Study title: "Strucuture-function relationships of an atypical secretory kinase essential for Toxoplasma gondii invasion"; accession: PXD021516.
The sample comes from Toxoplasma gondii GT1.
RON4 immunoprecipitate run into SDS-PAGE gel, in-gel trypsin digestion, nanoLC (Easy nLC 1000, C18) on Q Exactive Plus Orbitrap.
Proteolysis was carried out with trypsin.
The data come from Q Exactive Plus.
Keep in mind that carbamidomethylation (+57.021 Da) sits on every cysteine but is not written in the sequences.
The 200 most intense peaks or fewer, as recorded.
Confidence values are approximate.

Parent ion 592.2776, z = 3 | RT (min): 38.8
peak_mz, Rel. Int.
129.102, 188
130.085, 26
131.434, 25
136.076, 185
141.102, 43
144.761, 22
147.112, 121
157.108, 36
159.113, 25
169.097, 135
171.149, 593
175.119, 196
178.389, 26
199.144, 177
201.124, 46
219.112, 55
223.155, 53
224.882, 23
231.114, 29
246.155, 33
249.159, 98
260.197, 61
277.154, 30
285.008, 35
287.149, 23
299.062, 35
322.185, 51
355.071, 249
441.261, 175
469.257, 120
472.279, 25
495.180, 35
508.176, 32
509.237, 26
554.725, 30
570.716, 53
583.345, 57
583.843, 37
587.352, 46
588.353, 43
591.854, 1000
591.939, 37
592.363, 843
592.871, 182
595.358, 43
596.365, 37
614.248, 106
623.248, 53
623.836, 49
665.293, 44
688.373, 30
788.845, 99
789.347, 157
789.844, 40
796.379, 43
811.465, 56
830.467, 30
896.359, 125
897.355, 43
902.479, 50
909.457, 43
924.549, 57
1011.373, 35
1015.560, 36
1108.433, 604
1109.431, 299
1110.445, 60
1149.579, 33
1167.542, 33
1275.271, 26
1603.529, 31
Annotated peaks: 175.119 -> y1, 495.180 -> y3, 665.293 -> y5, 896.359 -> y7, 1011.373 -> y8, 1108.433 -> y9, 554.725 -> y9²⁺, 623.248 -> y10²⁺, 788.845 -> y13²⁺, 199.144 -> b2, 1167.542 -> b11, 157.108 -> y1-H2O, 614.248 -> y10-H2O²⁺, 171.149 -> a2, 219.112 -> internal FA, 322.185 -> internal ALH, 469.257 -> internal FALH, 789.347 -> y13²⁺+i, 789.844 -> y13²⁺+2i, 897.355 -> y7+i, 1109.431 -> y9+i
Suggested sequence: VVFALHPDCAGICCR - 0.99
Elemental formula: C75H119N23O21S3; Bond coverage: 9 of 14; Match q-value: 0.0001; From protein: Translation initiation factor eIF2B subunit gamma (TGGT1_216260, S7W0K0); Precursor neutral mass: 1773.811 Da